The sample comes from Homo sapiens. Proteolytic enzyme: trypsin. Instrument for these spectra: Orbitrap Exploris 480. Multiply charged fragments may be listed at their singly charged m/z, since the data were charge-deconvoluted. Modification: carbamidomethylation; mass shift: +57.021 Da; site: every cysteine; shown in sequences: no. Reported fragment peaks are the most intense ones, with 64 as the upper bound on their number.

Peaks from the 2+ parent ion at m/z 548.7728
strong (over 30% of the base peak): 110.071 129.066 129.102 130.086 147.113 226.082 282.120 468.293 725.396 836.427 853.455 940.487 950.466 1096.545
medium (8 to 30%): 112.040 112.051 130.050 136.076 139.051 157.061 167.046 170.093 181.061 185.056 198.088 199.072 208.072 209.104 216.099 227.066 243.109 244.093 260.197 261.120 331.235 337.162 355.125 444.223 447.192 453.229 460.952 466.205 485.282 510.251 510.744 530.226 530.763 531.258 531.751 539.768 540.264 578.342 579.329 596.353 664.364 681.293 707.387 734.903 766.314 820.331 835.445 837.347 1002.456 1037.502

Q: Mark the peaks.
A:
imm. H 110.071
a1 129.066
y1-18 129.102
y1-17 130.086
y1 147.113
b1 157.061
internal HA 209.104
a2 216.099
b2-18 226.082
b2-17 227.066
b2 244.093
y2 260.197
y3 331.235
internal QHA 337.162
b3-17 355.125
internal EQHA 466.205
y4 468.293
parent-18^2+ 539.768
parent-17^2+ 540.264
y5-17 579.329
y5 596.353
y6-18 707.387
y6 725.396
b6 766.314
b7-17 820.331
y7-18 835.445
y7-17 836.427
b7 837.347
y7 853.455
y8 940.487
parent 1096.545

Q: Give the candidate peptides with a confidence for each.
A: (+42.01)-NSQEQHALK
Certainty: fairly confident

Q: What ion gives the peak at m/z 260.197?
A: Identity of m/z 260.197: y2 - the last 2 residues (LK), charge 1+.